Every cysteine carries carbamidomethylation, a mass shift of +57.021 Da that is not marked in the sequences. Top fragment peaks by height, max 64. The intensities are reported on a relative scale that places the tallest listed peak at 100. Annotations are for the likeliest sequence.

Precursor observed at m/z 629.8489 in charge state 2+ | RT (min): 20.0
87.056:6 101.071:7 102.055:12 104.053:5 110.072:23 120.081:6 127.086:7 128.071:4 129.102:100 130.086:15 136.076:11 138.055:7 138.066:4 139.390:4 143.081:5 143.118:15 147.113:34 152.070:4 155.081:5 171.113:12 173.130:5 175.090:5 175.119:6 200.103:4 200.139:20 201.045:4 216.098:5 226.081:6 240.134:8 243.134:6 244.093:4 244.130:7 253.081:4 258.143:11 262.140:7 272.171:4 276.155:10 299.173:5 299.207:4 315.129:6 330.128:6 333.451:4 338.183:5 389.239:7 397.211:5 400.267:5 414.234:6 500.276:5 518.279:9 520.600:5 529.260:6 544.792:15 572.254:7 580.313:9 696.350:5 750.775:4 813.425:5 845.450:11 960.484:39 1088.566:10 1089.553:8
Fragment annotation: y1 (147.113); y2 (276.155); y3 (389.239); y4 (518.279); y7 (845.450); y8 (960.484); y9++ (544.792); y10++ (580.313); b2 (171.113); b3 (299.207); b4 (414.234); b5 (529.260); y1-H2O (129.102); y1-NH3 (130.086); y2-H2O (258.143); y4-H2O (500.276); b4-NH3 (397.211); a2 (143.118); internal-DDV (330.128); imm. E (102.055)
Best match: VAKDDVIEIEK
How sure: high, 99%
Modified residues: none; Chemical formula: C55H95N13O20; Mass error: +1.3 ppm; Explained intensity: 56%; Backbone bonds with an ion: 9 of 10; Source protein: Large ribosomal subunit protein bL21 (rplU, E6MF20); Protein positions: 14-24; Protein's organism: Pseudoramibacter alactolyticus

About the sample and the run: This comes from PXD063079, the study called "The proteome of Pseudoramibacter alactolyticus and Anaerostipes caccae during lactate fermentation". Species listed for the study: Anaerostipes caccae and Pseudoramibacter alactolyticus. Sample details: material: cells; time: mid-exponential phase. Proteolytic enzyme: trypsin. Recorded with HCD fragmentation (instrument: Q Exactive).